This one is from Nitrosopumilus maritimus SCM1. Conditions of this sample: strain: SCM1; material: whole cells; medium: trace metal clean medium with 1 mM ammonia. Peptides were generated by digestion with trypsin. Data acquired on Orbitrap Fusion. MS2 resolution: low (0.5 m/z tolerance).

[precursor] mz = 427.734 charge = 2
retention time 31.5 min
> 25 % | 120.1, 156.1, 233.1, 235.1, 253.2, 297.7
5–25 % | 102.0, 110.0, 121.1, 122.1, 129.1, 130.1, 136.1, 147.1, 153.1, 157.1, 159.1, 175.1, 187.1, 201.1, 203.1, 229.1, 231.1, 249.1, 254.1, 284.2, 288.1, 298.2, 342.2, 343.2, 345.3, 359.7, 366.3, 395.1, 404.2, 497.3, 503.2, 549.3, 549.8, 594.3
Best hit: IFPMIPH (very high)
PTMs: none
Calculated mass: 853.4520 Da
Explained intensity: 56%
Cleavages seen: 5 of 6
Precursor neutral mass: 853.453 Da
Assigned peaks: 156.1 y1 | 253.2 y2 | 366.3 y3 | 497.3 y4 | 249.1 y4(2+) | 594.3 y5 | 297.7 y5(2+) | 235.1 y2-H2O | 233.1 a2 | 110.0 immonium H | 120.1 immonium F